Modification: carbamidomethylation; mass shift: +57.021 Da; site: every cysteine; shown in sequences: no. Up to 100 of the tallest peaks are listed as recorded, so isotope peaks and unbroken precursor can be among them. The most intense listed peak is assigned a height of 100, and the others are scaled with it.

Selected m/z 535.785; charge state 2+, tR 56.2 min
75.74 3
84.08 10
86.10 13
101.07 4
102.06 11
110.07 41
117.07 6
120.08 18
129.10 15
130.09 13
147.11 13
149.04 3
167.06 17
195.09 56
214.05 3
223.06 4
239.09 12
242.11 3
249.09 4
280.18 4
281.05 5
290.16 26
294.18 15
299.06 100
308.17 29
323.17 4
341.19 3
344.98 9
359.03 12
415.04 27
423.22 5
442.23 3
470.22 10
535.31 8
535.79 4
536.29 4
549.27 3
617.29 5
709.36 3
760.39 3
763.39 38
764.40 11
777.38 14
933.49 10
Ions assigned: 147.11 is y1 +K; 294.18 is y2 +F; 423.22 is y3 +E; 763.39 is y7; 933.49 is y9 +GI; 195.09 is b2 +HG; 308.17 is b3 +I; 549.27 is b6 +PGS; 777.38 is b8 +VE; 129.10 is y1-18; 130.09 is y1-17; 290.16 is b3-18; 280.18 is a3; 242.11 is PGS internal; 470.22 is PGSVE internal; 617.29 is PGSVEF internal; 84.08 is immonium K-17; 86.10 is immonium L/I; 102.06 is immonium E; 110.07 is immonium H; 120.08 is immonium F; 764.40 is y7 13C
Best hit: HGIPGSVEFK (near certain)
Modifications: none
Chemical formula: C49H75N13O14
Calculated mass: 1069.5556 Da
Explained intensity: 60%
Cleavages seen: 7 of 9
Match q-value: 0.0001
Residues whose order the peaks leave open: P4-S6

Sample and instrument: Organism of origin: Chlamydomonas reinhardtii. Sample conditions: material: soluble secretome of mating gametes; extract: SDS-PAGE gel slice, tryptic digest. Protein cleavage by trypsin. Acquisition instrument: Orbitrap Fusion.